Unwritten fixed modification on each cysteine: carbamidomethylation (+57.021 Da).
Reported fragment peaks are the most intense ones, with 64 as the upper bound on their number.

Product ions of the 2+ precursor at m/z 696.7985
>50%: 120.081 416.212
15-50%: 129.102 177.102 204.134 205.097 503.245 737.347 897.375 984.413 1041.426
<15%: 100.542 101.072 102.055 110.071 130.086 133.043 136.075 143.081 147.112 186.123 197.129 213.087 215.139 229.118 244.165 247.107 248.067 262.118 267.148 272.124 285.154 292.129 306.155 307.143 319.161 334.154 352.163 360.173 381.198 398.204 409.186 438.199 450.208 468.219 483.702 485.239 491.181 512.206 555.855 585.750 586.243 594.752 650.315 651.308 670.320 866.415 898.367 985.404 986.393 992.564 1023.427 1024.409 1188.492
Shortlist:
1. GFFGSCSFSPDGK (0.99)
Calculated monoisotopic mass: 1391.5816 Da | Error: +0.6 ppm | Bond coverage: 11 of 12 | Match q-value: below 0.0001 | From protein: Acylaminoacyl-peptidase (BATR1942_13940, A0ABM5M0R1) | Residues: 239-251 | Taxon: Bacillus atrophaeus | Neutral mass: 1391.582 Da
Peak labels: 120.08 = imm(F), 129.10 = y1-H2O, 130.09 = y1-NH3, 133.04 = imm(C(cam)), 147.11 = y1, 177.10 = a2, 186.12 = y2-H2O, 204.13 = y2, 205.10 = b2, 213.09 = int PD, 292.13 = int FGS, 319.16 = y3, 334.15 = b3-H2O, 352.16 = b3, 360.17 = y7-H2O^2, 398.20 = y4-H2O, 409.19 = b4, 416.21 = y4, 483.70 = y9-H2O^2, 485.24 = y5-H2O, 503.25 = y5, 585.75 = y11-H2O^2, 586.24 = y11-NH3^2, 594.75 = y11^2, 650.32 = y6, 737.35 = y7, 897.38 = y8, 984.41 = y9, 1023.43 = y10-H2O, 1024.41 = y10-NH3, 1041.43 = y10, 1188.49 = y11

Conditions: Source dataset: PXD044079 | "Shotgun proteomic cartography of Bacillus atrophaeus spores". The origin of the sample is Bacillus atrophaeus ATCC 9372. Sample conditions: strain: ATCC 9372; material: spores; extract: SDS-PAGE single band, trypsin digest. Digestion was done with trypsin. Measurements were performed with Q Exactive HF as the instrument.